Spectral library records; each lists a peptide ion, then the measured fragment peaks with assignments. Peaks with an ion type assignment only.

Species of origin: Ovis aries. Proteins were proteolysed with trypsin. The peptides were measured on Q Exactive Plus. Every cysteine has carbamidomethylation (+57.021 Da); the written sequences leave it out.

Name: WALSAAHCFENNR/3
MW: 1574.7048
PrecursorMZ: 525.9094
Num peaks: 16
110.071 100 imm H
120.081 96 imm F
133.043 14 imm C(cam)
158.095 18 y1-NH3
159.091 73 imm W
175.119 41 y1
230.128 15 a2
403.206 11 y3
488.704 24 y7²⁺
532.242 14 y4
603.257 18 y10²⁺
679.315 39 y5
701.316 11 b12²⁺
839.344 71 y6
976.401 30 y7
1047.445 11 y8
Match confidence: very high

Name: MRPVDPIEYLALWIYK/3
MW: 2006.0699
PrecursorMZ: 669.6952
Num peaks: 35
147.113 16 y1
159.091 28 imm W
169.133 12 PV-CO internal
197.128 6 PV internal
249.160 9 YL-CO internal
271.121 8 b2-NH3
272.176 8 LW-CO internal
277.154 7 YL internal
288.148 8 b2
300.173 13 LW internal
310.175 25 y2
312.154 19 PVD internal
340.187 5 PIE internal
348.191 6 YLA internal
348.678 7 b6²⁺
371.207 19 ALW internal
413.256 4 LWI internal
423.260 11 y3
484.287 8 LALW internal
581.283 5 b5-H2O
599.296 100 b5
609.339 23 y4
696.347 40 b6
722.421 15 y5
781.435 13 a7
793.460 31 y6
809.432 22 b7
910.482 7 a8
938.472 47 b8
1069.605 8 y8
1073.541 10 a9
1101.539 16 b9
1198.643 7 y9
1285.659 5 b11
1398.730 5 b12
Match confidence: very high

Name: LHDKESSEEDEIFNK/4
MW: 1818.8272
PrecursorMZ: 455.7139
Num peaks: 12
129.102 100 y1-H2O
130.086 41 y1-NH3
147.113 56 y1
223.155 13 a2
244.129 21 y2-NH3
251.150 40 b2
261.156 39 y2
325.683 16 y5²⁺
408.225 62 y3
494.274 25 b4
521.310 17 y4
650.361 74 y5
Match confidence: very high

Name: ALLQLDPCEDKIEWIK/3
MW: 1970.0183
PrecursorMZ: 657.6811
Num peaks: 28
147.113 35 y1
157.133 93 a2
159.091 33 imm W
185.128 62 b2
201.124 14 LD-CO internal
214.155 14 LQ-CO internal
229.117 8 LD internal
230.095 8 PC-CO internal
242.150 58 LQ internal
258.090 12 PC internal
260.197 20 y2
298.211 11 b3
357.174 12 QLD internal
387.131 9 PCE internal
446.276 18 y3
502.159 18 DPCE internal
575.318 17 y4
610.807 13 y9²⁺
630.255 14 PCEDK internal
659.326 100 y10²⁺
688.402 13 y5
816.500 15 y6
828.901 14 y13-NH3²⁺
931.514 12 y7
1220.597 18 y9
1317.652 48 y10
1432.678 8 y11
1545.755 8 y12
Match confidence: very high